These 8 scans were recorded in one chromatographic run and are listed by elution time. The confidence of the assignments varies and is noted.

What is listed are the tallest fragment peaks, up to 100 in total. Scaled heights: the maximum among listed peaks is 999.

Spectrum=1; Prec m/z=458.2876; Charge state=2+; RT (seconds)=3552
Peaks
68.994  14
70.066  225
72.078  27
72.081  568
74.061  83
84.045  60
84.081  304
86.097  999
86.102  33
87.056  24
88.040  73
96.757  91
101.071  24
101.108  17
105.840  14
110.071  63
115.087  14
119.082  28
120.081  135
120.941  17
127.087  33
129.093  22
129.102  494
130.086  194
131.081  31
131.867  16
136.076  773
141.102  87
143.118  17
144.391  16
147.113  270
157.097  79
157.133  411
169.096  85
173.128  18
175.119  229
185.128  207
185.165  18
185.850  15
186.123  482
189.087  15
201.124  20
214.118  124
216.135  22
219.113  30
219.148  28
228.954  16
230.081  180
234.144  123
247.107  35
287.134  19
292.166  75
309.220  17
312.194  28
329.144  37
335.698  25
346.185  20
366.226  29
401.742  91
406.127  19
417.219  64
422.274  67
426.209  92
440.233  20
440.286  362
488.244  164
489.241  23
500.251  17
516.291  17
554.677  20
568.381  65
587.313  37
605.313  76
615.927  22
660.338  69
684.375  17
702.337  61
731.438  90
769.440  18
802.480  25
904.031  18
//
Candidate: LAYKPPVK
Reliability: highly likely
Runners-up: none
Mods: none; Share of listed intensity explained: 61%; Residues the ladder does not order: none
Ions assigned: 86.10: imm(L/I), 136.08: imm(Y), 72.08: imm(V), 129.10: y1-H2O, 157.13: a2, 440.29: y4, 84.08: imm(K-NH3), 147.11: y1, 70.07: imm(P), 185.13: b2, 130.09: y1-NH3, 401.74: y7(2+), 731.44: y6, 292.17: internal-YK, 422.27: y4-H2O, 568.38: y5, 366.23: y6(2+), 335.70: b6(2+), 802.48: y7, 101.11: imm(K)

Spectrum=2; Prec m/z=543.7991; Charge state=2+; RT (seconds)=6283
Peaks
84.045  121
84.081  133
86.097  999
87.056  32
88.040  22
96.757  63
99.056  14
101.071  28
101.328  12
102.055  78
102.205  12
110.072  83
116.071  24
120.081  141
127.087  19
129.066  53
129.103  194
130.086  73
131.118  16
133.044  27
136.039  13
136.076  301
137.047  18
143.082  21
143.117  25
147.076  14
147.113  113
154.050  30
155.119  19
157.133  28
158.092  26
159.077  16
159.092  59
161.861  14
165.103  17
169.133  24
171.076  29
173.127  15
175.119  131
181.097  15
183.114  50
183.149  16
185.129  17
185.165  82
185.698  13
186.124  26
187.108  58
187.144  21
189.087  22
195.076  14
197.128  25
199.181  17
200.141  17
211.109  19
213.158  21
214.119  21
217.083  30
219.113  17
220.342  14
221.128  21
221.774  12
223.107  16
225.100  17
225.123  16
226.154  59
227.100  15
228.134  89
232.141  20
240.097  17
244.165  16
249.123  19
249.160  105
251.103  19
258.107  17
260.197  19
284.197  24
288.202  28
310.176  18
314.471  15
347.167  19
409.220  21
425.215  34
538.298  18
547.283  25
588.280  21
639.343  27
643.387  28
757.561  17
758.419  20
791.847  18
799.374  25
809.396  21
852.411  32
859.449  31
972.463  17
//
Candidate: LNTDANAVLR
Reliability: about even
Runners-up: none
Ions assigned: 86.10: imm(L/I), 175.12: y1, 228.13: b2, 87.06: imm(N), 288.20: y2, 643.39: y6, 158.09: y1-NH3, 284.20: internal-AVL, 88.04: imm(D), 758.42: y7, 211.11: b2-NH3, 200.14: a2

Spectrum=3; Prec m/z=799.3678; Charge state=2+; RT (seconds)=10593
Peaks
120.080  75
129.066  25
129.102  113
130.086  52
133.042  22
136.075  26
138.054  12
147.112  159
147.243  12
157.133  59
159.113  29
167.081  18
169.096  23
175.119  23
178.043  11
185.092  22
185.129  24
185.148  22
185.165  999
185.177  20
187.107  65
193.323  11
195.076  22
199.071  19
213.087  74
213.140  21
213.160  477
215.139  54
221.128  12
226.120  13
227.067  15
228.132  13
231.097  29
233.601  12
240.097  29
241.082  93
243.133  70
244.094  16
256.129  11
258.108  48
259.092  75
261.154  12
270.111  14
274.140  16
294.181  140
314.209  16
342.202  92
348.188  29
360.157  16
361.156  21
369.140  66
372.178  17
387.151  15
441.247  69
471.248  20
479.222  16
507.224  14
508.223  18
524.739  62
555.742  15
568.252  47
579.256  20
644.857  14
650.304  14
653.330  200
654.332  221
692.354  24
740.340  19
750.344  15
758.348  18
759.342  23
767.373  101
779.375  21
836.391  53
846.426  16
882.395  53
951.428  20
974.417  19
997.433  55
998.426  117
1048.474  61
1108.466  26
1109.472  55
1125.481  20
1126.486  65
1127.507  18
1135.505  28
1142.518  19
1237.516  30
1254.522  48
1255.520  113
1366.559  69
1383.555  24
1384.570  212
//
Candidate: VIMQDEC[Carbamidomethyl]LLM[Oxidation]DSK
Reliability: about even
Runners-up: none
Ions assigned: 185.17: a2, 213.16: b2, 147.11: y1, 129.10: y1-H2O, 1126.49: y9, 882.40: y7, 130.09: y1-NH3, 1254.52: y10, 1237.52: y10-NH3, 1108.47: y9-H2O, 133.04: imm(C(cam))
Further peaks fit a co-eluting peptide: VIEEQDDNPDFFK/2 at m/z 798.36, with 294.18: y2, 342.20: b3, 441.25: y3, 653.33: y5, 767.37: y6, 1125.48: y9

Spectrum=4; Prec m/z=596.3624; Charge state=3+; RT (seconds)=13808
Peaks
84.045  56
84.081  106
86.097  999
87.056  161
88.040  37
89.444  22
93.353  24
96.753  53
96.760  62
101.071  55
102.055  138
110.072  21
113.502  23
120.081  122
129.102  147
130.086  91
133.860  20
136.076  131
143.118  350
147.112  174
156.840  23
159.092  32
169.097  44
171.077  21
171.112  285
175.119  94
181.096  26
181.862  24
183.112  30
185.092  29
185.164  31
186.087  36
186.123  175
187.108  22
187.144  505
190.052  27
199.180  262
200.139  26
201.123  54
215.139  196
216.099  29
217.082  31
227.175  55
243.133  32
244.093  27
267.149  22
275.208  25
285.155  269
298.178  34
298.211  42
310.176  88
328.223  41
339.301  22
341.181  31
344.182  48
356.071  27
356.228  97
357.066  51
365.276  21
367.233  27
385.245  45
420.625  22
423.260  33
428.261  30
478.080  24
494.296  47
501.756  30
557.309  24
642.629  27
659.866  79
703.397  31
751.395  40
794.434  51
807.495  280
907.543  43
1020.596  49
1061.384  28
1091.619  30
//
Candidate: none found

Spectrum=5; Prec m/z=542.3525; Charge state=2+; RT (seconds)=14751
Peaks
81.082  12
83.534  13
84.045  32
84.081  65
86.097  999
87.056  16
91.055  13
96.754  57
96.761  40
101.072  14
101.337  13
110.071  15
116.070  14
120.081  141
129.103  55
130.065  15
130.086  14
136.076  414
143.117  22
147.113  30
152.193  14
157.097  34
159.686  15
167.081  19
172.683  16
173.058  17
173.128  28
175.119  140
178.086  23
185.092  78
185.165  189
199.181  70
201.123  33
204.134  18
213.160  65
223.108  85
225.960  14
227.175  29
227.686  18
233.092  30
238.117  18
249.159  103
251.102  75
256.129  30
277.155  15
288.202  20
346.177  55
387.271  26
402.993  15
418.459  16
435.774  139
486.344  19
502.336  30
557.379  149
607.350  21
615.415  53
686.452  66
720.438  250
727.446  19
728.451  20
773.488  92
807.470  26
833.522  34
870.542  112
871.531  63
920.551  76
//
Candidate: not identified

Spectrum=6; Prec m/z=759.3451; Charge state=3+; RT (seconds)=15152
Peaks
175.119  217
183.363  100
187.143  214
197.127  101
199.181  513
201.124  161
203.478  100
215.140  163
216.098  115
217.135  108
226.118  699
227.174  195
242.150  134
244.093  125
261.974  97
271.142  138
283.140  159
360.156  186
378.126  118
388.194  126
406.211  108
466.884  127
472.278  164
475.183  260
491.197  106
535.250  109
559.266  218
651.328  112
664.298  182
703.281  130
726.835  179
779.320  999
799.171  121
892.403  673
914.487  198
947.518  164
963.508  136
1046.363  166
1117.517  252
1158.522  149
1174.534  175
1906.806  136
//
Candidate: no peptide assigned

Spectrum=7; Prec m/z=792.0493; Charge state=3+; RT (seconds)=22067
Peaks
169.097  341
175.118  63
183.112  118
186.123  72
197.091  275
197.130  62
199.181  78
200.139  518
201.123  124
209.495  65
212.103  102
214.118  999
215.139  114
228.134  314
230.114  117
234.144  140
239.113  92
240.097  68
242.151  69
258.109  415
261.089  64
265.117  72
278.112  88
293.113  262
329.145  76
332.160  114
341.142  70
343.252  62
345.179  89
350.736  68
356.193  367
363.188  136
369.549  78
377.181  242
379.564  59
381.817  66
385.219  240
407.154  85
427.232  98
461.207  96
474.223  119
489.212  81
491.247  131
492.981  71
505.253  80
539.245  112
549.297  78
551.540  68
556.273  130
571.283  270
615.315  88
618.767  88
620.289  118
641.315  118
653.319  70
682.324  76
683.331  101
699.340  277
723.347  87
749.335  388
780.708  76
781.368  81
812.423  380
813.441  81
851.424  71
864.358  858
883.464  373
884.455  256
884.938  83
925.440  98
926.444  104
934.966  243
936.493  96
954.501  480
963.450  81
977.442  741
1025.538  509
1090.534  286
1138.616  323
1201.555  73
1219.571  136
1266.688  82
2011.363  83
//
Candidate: no reliable match

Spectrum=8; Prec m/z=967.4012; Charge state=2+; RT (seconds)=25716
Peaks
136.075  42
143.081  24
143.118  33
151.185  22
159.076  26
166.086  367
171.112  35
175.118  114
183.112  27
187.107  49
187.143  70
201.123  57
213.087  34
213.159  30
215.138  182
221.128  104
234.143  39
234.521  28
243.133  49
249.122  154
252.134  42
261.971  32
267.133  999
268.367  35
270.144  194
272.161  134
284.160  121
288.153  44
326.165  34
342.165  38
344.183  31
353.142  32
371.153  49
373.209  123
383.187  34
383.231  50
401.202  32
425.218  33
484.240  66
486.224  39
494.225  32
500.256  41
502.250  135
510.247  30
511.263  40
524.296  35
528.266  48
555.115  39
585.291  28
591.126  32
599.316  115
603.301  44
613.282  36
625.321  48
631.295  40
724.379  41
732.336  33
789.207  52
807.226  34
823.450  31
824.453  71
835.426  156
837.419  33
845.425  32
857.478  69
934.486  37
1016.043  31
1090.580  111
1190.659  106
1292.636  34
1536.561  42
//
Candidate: no reliable match

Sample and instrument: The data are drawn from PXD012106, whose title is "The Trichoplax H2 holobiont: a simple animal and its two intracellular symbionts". Sample species: Trichoplax sp. H2. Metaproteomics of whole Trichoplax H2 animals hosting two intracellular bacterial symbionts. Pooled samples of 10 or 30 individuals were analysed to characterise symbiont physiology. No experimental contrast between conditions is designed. Conditions of this sample: material: whole animals. Enzyme: trypsin. The instrument in this experiment was Q Exactive; ions were fragmented by HCD.